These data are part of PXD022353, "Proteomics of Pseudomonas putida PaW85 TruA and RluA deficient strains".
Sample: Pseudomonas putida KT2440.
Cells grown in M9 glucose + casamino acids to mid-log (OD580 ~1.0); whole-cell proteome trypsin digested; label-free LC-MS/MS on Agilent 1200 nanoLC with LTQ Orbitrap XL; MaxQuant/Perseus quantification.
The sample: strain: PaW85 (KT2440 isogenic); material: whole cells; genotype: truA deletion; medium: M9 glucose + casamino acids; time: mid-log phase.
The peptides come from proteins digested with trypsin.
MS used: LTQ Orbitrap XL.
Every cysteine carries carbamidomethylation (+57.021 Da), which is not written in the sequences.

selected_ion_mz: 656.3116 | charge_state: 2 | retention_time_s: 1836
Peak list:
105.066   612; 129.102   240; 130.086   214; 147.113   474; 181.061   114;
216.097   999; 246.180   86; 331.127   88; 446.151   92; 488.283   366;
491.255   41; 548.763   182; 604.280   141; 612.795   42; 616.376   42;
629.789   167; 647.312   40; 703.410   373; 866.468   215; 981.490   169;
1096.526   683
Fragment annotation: y1 +K 147.113; y2 +V 246.180; y6 488.283; y7 +K 616.376; y8 +S 703.410; y9 +Y 866.468; y10 +D 981.490; y10²⁺ 491.255; y11 +D 1096.526; y11²⁺ 548.763; y12²⁺ +Q 612.795; b2 +SQ 216.097; b3 +D 331.127; b4 +D 446.151; y1-H2O 129.102; y1-NH3 130.086; y12-NH3²⁺ 604.280; precursor-H2O²⁺ 647.312
Peptide call: SQDDYSKGGGAVK
Conf.: 99%
Lower-ranked matches: none
PTMs: none | Precursor mass error: -1.2 ppm | Share of listed intensity explained: 83% | Backbone bonds with an ion: 9 of 12 | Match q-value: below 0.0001 | Organism: Pseudomonas putida | Observed mass: 1310.609 Da